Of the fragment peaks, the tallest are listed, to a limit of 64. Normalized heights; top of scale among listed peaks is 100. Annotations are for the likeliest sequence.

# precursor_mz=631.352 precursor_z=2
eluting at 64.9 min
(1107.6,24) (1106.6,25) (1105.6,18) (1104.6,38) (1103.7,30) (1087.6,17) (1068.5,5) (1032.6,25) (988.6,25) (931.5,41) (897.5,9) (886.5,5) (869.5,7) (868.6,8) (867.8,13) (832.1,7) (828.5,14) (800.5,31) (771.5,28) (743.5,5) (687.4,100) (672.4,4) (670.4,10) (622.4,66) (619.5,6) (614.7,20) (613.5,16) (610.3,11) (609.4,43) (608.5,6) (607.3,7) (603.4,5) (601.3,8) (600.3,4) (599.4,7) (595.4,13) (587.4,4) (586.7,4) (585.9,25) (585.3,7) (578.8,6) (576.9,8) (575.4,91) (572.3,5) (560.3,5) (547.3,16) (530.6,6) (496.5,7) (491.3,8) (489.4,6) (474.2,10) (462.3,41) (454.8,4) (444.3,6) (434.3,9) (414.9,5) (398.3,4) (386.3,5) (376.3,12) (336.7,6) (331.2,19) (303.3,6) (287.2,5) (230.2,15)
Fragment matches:
- 491.3: y4
- 687.4: y6 +PV
- 800.5: y7 +L
- 931.5: y8 +M
- 331.2: b1 +[TMT6plex]-T
- 462.3: b2 +M
- 575.4: b3 +L
- 672.4: b4 +P
- 771.5: b5 +V
- 828.5: b6 +G
- 988.6: b7 +C[Carbamidomethyl]
- 1087.6: b8 +V
- 474.2: y4-NH3
- 670.4: y6-NH3
- 444.3: b2-H2O
- 303.3: a1
- 547.3: a3
- 743.5: a5
- 434.3: y3 or a2
- 622.4: p-H2O++
Possible peptides:
#1 [TMT6plex]-TMLPVGC[Carbamidomethyl]VR (firm, 99%)
Mods: a TMT 6/10/11-plex tag on the N-terminus and carbamidomethylation on C7
Molecular formula: C51[13C]4H97N14[15N]O14S2
Taxon: Homo sapiens

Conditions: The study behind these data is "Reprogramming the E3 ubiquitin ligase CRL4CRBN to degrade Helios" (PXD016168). The sample was sourced from Homo sapiens. Conditions of this sample: run type: fraction series; strain: Jurkat; material: cells; health: T-cell acute lymphoblastic leukemia cell line; time: 4 hours; tmt channels: vehicle (DMSO) x3, ALV1 1 µM, ALV2 1 µM; fraction: 3. The proteins had been digested by trypsin. The mass spectrometer used was Orbitrap Fusion Lumos, with CID as the fragmentation method. Expect fragment mass errors of up to 0.5 m/z.